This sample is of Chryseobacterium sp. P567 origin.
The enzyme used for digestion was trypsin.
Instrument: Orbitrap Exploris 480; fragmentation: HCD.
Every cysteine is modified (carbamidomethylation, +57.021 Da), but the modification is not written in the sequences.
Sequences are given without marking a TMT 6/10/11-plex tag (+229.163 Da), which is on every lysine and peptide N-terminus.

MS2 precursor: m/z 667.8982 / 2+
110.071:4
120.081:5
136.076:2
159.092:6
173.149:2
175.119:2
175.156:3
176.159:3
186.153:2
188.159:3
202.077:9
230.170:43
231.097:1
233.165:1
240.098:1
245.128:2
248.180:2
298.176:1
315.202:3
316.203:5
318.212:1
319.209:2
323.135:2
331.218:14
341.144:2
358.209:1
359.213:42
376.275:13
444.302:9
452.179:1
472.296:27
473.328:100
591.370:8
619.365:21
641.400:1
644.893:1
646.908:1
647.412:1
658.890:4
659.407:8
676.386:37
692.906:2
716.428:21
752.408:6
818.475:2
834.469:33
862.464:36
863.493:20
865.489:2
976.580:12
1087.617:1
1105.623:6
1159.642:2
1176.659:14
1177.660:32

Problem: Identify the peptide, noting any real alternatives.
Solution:
- ELFGWPK [99%]

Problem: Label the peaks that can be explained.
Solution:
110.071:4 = n/a
120.081:5 = imm. F
136.076:2 = n/a
159.092:6 = imm. W
173.149:2 = n/a
175.119:2 = n/a
175.156:3 = n/a
176.159:3 = n/a
186.153:2 = n/a
188.159:3 = n/a
202.077:9 = n/a
230.170:43 = intact tag
231.097:1 = n/a
233.165:1 = n/a
240.098:1 = n/a
245.128:2 = n/a
248.180:2 = n/a
298.176:1 = n/a
315.202:3 = n/a
316.203:5 = n/a
318.212:1 = n/a
319.209:2 = n/a
323.135:2 = n/a
331.218:14 = a1+
341.144:2 = n/a
358.209:1 = n/a
359.213:42 = b1+
376.275:13 = y1+
444.302:9 = a2+
452.179:1 = n/a
472.296:27 = b2+
473.328:100 = y2+
591.370:8 = a3+
619.365:21 = b3+
641.400:1 = y3-H2O+
644.893:1 = n/a
646.908:1 = n/a
647.412:1 = n/a
658.890:4 = p-H2O++
659.407:8 = y3+
676.386:37 = b4+
692.906:2 = n/a
716.428:21 = y4+
752.408:6 = n/a
818.475:2 = n/a
834.469:33 = a5+
862.464:36 = b5+
863.493:20 = y5+
865.489:2 = n/a
976.580:12 = y6+
1087.617:1 = n/a
1105.623:6 = n/a
1159.642:2 = n/a
1176.659:14 = n/a
1177.660:32 = n/a